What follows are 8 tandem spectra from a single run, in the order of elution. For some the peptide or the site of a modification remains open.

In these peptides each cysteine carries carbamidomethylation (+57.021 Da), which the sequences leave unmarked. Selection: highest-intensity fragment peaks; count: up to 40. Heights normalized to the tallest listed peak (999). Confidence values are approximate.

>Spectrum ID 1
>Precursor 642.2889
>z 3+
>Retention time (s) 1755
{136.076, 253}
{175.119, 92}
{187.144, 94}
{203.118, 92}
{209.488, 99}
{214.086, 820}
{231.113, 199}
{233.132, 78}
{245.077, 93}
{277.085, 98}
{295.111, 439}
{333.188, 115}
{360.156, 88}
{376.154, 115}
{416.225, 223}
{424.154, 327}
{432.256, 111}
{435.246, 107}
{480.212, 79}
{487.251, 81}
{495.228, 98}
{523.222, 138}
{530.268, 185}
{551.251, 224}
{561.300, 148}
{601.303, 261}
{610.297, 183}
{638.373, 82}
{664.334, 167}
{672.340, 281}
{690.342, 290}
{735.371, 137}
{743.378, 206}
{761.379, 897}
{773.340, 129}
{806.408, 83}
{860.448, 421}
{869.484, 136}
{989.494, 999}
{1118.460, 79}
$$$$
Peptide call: HICAQYTDEAALAEM(+15.99)GK with an M+1 precursor
Confidence: good, 85%
Bonds covered: 6 of 16
Source protein: N5-carboxyaminoimidazole ribonucleotide synthase (purK, Q0KE51)
Position in protein: 77-93
Peak labels: 136.076 = Imm-Y, 480.212 = y_4, 487.251 = y_5-CH4SO, 551.251 = y_5, 664.334 = y_6, 735.371 = y_7, 773.340 = b_6, 806.408 = y_8, 1118.460 = b_9

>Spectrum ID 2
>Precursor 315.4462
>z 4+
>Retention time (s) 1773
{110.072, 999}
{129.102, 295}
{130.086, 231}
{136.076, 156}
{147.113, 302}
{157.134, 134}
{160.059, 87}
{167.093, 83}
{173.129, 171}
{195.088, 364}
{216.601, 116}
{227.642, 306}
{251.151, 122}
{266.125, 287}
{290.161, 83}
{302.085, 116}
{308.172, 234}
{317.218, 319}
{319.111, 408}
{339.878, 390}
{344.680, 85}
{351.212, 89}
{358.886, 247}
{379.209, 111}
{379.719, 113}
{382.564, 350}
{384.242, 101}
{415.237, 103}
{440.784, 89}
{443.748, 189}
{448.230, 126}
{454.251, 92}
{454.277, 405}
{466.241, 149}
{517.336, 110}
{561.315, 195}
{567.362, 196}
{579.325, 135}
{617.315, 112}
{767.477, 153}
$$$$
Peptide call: IAGHLSIIHGIK
Confidence: tentative, 50%
Close rivals: IAGHLSIIHGLK - tentative, 50%
Peak labels (best match): 110.072 = Imm-H, 129.102 = y_1-H2O, 130.086 = y_1-NH3, 147.113 = y_1, 157.134 = a_2, 167.093 = int. GH-CO, 195.088 = int. GH, 227.642 = y_4^2, 251.151 = int. HL, 266.125 = int. AGH, 308.172 = int. GHL, 317.218 = y_3, 339.878 = y_9^3, 351.212 = a_4, 358.886 = y_10^3, 379.209 = b_4, 382.564 = y_11^3, 384.242 = y_7^2, 440.784 = y_8^2, 454.277 = y_4, 561.315 = b_6-H2O, 567.362 = y_5, 579.325 = b_6, 767.477 = y_7

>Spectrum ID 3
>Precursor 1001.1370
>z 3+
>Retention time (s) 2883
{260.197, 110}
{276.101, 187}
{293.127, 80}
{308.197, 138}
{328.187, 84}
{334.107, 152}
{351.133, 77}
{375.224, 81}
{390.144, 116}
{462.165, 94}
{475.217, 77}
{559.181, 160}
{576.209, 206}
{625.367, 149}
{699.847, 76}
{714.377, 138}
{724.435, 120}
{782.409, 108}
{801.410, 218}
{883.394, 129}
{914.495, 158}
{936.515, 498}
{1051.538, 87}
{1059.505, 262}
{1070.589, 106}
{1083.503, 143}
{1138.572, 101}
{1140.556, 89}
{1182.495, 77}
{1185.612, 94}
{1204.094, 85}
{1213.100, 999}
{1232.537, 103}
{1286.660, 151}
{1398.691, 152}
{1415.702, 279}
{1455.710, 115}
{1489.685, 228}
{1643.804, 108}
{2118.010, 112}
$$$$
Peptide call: GEM(+15.99)QNPPIPVYDTSGPYSDPDVHIDLK with an M+1 precursor
Confidence: firm, 99%
Bonds covered: 14 of 26
Source protein: Phosphomethylpyrimidine synthase (thiC, Q0KF34)
Position in protein: 55-81
Peak labels: 260.197 = y_2, 276.101 = int. M(+15.99)Q, 308.197 = int. PPI, 334.107 = b_3, 375.224 = y_3, 390.144 = int. M(+15.99)QN, 462.165 = b_4, 475.217 = int. PVYD, 559.181 = b_5-NH3, 576.209 = b_5, 625.367 = y_5, 699.847 = y_12^2, 724.435 = y_6, 883.394 = b_8, 936.515 = y_8, 1051.538 = y_9, 1059.505 = y_19^2, 1138.572 = y_10, 1204.094 = y_22-H2O^2, 1213.100 = y_22^2, 1398.691 = y_12, 1455.710 = y_13, 1643.804 = y_15, 2118.010 = y_19

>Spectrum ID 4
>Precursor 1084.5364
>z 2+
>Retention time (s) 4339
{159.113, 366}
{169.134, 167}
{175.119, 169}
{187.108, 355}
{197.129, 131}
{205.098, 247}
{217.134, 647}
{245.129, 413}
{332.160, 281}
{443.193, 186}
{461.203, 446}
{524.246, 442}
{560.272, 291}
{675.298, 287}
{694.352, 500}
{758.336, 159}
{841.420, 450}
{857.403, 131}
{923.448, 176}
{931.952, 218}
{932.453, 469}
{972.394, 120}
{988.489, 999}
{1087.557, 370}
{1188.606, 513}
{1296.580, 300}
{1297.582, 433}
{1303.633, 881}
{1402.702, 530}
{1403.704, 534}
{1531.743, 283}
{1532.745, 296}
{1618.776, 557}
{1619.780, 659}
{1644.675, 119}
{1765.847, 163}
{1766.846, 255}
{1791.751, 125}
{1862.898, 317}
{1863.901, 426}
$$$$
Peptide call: FGVPFSEVDTVFFGIGYER with an M+2 precursor
Confidence: firm, 99%
Bonds covered: 15 of 18
Source protein: Outer membrane protein assembly factor BamA (bamA, Q0KA24)
Position in protein: 554-572
Peak labels: 169.134 = int. VP-CO, 175.119 = y_1, 197.129 = int. VP, 205.098 = b_2, 217.134 = int. PF-CO, 245.129 = int. PF, 332.160 = int. PFS, 461.203 = int. PFSE, 524.246 = y_4, 560.272 = int. PFSEV, 675.298 = int. PFSEVD, 694.352 = y_6, 841.420 = y_7, 931.952 = y_16^2, 932.453 = y_16^2 M+1, 988.489 = y_8, 1087.557 = y_9, 1188.606 = y_10, 1303.633 = y_11, 1402.702 = y_12, 1403.704 = y_12 M+1, 1531.743 = y_13, 1532.745 = y_13 M+1, 1618.776 = y_14, 1619.780 = y_14 M+1, 1765.847 = y_15, 1766.846 = y_15 M+1, 1862.898 = b_17, 1863.901 = b_17 M+1

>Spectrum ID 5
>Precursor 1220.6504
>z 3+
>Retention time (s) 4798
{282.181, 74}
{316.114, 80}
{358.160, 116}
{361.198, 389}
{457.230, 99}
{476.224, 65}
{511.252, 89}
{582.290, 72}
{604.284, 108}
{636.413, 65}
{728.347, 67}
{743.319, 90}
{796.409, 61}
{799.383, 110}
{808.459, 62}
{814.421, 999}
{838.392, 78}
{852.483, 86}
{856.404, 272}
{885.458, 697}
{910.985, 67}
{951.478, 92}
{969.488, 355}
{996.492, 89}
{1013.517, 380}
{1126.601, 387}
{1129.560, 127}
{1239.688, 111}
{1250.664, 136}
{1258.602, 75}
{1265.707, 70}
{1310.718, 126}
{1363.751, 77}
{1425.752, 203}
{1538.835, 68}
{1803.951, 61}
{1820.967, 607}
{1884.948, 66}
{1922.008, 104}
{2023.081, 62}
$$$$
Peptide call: LIDEAGEAGLPLAIATTTTPANLDALLQAPLGADWR with an M+1 precursor
Confidence: firm, 99%
Bonds covered: 19 of 35
Source protein: Protein CbbY, chromosomal (cbbYC, P40119)
Position in protein: 104-139
Peak labels: 282.181 = int. PLA, 316.114 = int. DEA, 358.160 = int. IDE, 361.198 = y_2, 476.224 = y_3, 511.252 = int. PANLD, 582.290 = int. PANLDA, 604.284 = y_5, 728.347 = b_7, 796.409 = y_7-H2O, 799.383 = b_8, 814.421 = y_7, 838.392 = b_9-H2O, 856.404 = b_9, 885.458 = y_8, 910.985 = y_17^2, 951.478 = b_10-H2O, 969.488 = b_10, 996.492 = y_9-NH3, 1013.517 = y_9, 1126.601 = y_10, 1239.688 = y_11, 1250.664 = b_13, 1310.718 = y_12, 1363.751 = b_14, 1425.752 = y_13, 1538.835 = y_14, 1803.951 = y_17-NH3, 1820.967 = y_17, 1922.008 = y_18

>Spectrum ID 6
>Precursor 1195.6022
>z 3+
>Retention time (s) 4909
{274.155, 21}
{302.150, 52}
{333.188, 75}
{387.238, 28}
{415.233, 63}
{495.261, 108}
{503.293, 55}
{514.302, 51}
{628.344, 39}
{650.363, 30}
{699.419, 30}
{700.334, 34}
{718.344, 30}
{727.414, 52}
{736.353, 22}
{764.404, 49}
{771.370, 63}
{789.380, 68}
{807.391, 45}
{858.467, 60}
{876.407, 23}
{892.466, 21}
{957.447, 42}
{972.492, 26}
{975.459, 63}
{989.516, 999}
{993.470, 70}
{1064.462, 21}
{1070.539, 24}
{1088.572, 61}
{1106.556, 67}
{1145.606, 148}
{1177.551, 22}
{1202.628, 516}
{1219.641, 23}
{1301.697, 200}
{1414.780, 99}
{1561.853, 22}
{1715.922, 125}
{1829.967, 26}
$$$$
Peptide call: TTTTSMLAWILEDAGYNPGFLVGGVPQNFGISAR with an M+1 precursor
Confidence: firm, 99%
Bonds covered: 18 of 33
Source protein: UDP-N-acetylmuramate--L-alanyl-gamma-D-glutamyl-meso-2,6-diaminoheptandioate ligase (murC1, Q0K6X9)
Position in protein: 115-148
Peak labels: 302.150 = int. PGF, 333.188 = y_3, 415.233 = int. PGFL, 495.261 = y_9^2, 503.293 = y_5, 514.302 = int. PGFLV, 650.363 = y_6, 718.344 = b_7-H2O, 736.353 = b_7, 764.404 = y_7, 789.380 = b_8-H2O, 807.391 = b_8, 858.467 = y_17^2, 892.466 = y_8, 972.492 = y_9-NH3, 975.459 = b_9-H2O, 989.516 = y_9, 993.470 = b_9, 1106.556 = b_10, 1145.606 = y_11, 1202.628 = y_12, 1219.641 = b_11, 1301.697 = y_13, 1414.780 = y_14, 1561.853 = y_15, 1715.922 = y_17, 1829.967 = y_18

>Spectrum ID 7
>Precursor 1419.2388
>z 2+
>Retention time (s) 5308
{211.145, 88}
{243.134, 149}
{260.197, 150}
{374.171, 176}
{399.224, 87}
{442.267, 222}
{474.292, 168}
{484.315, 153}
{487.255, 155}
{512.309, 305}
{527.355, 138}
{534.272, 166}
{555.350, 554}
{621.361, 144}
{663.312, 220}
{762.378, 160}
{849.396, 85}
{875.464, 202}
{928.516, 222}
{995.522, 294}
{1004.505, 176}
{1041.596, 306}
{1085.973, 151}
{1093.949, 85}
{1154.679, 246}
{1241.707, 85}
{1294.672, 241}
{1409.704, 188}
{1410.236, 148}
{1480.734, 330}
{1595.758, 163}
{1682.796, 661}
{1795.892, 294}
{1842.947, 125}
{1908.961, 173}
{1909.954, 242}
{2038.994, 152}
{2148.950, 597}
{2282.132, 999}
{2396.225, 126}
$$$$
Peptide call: AKLELPFELISDADEAVCTLFDVIK with an M+1 precursor
Confidence: firm, 99%
Bonds covered: 13 of 24
Source protein: thioredoxin-dependent peroxiredoxin (H16_A2269, Q0K9F5)
Position in protein: 82-106
Peak labels: 211.145 = int. LP, 243.134 = int. LE, 260.197 = y_2, 374.171 = int. PFE, 442.267 = b_4, 474.292 = y_4, 484.315 = int. KLEL, 487.255 = int. ELPF, 527.355 = a_5, 555.350 = b_5, 621.361 = y_5, 928.516 = b_8, 995.522 = y_8, 1041.596 = b_9, 1154.679 = b_10, 1241.707 = b_11, 1294.672 = y_11, 1409.704 = y_12, 1410.236 = prec-NH3^2, 1480.734 = y_13, 1595.758 = y_14, 1682.796 = y_15, 1795.892 = y_16, 1908.961 = y_17, 1909.954 = y_17 M+1, 2282.132 = y_20

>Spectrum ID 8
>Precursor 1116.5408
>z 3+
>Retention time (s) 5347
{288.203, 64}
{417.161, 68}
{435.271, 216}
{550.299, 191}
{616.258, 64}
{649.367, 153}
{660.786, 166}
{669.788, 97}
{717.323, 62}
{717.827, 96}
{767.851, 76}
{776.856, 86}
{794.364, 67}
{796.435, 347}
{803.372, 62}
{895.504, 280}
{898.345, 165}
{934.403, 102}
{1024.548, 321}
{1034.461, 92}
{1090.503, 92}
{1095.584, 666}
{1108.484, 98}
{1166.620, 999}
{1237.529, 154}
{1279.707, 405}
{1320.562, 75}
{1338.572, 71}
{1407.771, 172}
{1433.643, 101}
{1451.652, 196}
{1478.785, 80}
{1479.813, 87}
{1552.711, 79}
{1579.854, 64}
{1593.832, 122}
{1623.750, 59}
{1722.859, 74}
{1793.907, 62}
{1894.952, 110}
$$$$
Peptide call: CGN(+0.98)GGISHNPLETITAEDAQLAAEVFVDFLR with an M+2 precursor
Confidence: fair, 75%
Close rivals: CGNGGISHN(+0.98)PLETITAEDAQLAAEVFVDFLR with an M+2 precursor - speculative, 15%
Source protein: Acetylornithine deacetylase/Succinyl-diaminopimelate desuccinylase or related deacylase (H16_A1465, Q0KBM1)
Position in protein: 384-414
Peak labels (best match): 288.203 = y_2, 417.161 = int. TAED, 435.271 = y_3, 550.299 = y_4, 649.367 = y_5, 660.786 = b_13-H2O^2, 669.788 = b_13^2, 717.323 = b_14-H2O^2, 717.827 = b_14-NH3^2, 767.851 = b_15-H2O^2, 776.856 = b_15^2, 796.435 = y_6, 803.372 = b_16-H2O^2, 895.504 = y_7, 898.345 = b_9, 934.403 = b_18^2, 1024.548 = y_8, 1090.503 = b_21^2, 1095.584 = y_9, 1108.484 = b_11, 1166.620 = y_10, 1237.529 = b_12, 1279.707 = y_11, 1320.562 = b_13-H2O, 1338.572 = b_13, 1407.771 = y_12, 1433.643 = b_14-H2O, 1451.652 = b_14, 1478.785 = y_13, 1552.711 = b_15, 1593.832 = y_14, 1623.750 = b_16, 1722.859 = y_15, 1793.907 = y_16, 1894.952 = y_17

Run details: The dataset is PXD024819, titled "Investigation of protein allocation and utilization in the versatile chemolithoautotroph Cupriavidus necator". Sample organism: Cupriavidus necator H16. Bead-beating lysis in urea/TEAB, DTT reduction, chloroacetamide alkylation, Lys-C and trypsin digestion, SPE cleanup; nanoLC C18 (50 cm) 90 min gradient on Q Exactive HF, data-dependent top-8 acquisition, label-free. Experimental condition: strain: H16 (DSM 428); genome: GCA_000009285.2; material: whole cells; setting: chemostat steady state; medium: minimal medium, ammonium limitation (fructose carbon source); dilution rate: 0.25 per hour. Protease: trypsin. MS2 spectra: HCD, acquired on Q Exactive HF.